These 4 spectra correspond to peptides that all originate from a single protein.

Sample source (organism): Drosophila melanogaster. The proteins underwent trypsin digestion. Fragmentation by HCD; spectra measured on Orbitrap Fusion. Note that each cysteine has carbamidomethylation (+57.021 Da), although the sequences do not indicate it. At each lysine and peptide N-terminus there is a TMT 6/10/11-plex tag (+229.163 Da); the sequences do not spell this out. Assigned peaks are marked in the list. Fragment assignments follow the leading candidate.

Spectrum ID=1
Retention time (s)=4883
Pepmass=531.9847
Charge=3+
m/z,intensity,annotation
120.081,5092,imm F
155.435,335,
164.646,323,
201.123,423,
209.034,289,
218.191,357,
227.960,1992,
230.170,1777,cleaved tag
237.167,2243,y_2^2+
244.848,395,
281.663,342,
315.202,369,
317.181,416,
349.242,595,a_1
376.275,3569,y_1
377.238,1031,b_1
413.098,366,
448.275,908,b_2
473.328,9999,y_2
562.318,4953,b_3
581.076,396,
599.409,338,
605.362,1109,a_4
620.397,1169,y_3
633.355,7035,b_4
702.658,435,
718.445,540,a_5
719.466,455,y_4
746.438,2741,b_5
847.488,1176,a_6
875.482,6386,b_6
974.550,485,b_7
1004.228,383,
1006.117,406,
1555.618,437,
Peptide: FANALEVFPK
Estimated probability: 0.99
Lower-ranked matches: none found

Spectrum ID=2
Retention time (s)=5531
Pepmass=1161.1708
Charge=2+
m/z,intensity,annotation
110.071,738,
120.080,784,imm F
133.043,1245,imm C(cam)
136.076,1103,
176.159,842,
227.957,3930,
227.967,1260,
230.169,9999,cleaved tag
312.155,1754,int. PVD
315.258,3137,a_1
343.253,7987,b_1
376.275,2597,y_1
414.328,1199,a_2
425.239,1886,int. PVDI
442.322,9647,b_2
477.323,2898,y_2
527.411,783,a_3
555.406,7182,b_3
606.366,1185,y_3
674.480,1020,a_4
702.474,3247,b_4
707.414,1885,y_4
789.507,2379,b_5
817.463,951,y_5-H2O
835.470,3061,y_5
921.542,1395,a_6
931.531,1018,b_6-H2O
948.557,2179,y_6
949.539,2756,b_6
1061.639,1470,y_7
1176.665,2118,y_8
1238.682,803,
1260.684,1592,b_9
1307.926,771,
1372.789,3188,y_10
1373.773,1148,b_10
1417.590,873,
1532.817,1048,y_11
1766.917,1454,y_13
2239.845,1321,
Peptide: IVIFSCPVDIIQTETK
Estimated probability: 0.90
Lower-ranked matches: none found

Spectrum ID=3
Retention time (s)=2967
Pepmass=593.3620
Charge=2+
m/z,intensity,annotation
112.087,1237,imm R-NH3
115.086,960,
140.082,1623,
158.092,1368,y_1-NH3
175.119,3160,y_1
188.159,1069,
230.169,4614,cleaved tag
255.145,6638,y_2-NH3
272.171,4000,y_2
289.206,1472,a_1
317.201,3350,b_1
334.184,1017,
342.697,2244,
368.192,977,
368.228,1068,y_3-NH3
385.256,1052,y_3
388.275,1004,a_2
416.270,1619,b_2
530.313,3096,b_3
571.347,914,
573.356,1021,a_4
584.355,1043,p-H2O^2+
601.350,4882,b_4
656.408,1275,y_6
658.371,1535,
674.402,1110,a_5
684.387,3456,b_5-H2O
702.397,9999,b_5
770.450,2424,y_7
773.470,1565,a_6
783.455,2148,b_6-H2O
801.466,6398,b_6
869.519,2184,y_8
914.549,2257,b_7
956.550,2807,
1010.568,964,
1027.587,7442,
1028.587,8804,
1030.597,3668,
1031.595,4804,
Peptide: SVNATVLPR
Estimated probability: 0.99
Lower-ranked matches: none found

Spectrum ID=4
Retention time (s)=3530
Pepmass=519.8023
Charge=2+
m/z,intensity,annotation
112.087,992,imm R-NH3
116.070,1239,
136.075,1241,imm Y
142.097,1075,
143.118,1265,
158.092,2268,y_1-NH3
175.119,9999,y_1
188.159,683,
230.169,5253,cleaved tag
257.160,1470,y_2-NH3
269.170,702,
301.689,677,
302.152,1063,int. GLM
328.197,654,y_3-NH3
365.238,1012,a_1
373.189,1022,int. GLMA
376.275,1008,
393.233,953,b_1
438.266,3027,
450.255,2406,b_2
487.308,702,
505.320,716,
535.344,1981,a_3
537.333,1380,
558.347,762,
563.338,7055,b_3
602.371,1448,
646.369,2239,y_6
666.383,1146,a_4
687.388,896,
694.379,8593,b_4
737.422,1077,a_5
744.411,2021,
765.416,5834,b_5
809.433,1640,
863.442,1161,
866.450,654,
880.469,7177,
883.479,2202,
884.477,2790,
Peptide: YGLMAVR
Estimated probability: 0.99
Lower-ranked matches: none found

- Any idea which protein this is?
  T-complex protein 1 subunit theta (CCT8, Q7K3J0).

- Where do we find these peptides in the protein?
  IVIFSCPVDIIQTETK (239-254), YGLMAVR (308-314), SVNATVLPR (327-335), FANALEVFPK (441-450).

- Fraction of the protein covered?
  42/546 residues (8%).